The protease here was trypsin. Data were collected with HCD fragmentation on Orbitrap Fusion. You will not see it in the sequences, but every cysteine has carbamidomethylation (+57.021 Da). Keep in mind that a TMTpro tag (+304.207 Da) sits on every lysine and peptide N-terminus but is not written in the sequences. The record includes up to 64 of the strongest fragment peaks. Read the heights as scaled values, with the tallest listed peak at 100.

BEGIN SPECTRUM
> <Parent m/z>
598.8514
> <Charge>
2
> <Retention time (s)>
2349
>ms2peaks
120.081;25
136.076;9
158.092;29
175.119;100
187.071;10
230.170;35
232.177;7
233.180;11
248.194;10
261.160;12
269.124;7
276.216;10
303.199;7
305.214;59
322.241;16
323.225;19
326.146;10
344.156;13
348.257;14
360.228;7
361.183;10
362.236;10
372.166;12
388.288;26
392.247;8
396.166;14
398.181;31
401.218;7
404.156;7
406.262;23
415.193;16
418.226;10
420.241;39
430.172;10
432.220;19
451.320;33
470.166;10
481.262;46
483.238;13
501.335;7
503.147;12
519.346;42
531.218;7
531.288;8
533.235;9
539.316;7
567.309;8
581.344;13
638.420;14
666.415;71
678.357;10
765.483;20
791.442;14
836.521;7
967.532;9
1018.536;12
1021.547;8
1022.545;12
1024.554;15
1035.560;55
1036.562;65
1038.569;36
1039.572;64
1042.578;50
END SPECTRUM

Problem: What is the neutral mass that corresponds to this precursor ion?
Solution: Applying (m/z − 1.00728) × 2 yields 1195.688 Da.

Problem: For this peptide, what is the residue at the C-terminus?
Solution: R = arginine.

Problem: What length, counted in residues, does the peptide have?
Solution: Its length is 8 residues.

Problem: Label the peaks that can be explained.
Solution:
175.119: y1 +R
361.183: y3 +GE
432.220: y4 +A
531.288: y5 +V
678.357: y6 +F
791.442: y7 +L
406.262: b1 +T
519.346: b2 +L
666.415: b3 +F
765.483: b4 +V
836.521: b5 +A
158.092: y1-NH3
344.156: y3-NH3
415.193: y4-NH3
501.335: b2-H2O
638.420: a3
360.228: LFV internal
120.081: immonium F
305.214: intact tag

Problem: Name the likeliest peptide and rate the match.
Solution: TLFVAGER [0.99]

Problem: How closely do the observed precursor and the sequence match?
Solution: Theoretical m/z = 598.8516, thus error = -0.3 ppm.

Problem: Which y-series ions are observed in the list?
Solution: y1, y3, y4, y5, y6 and y7.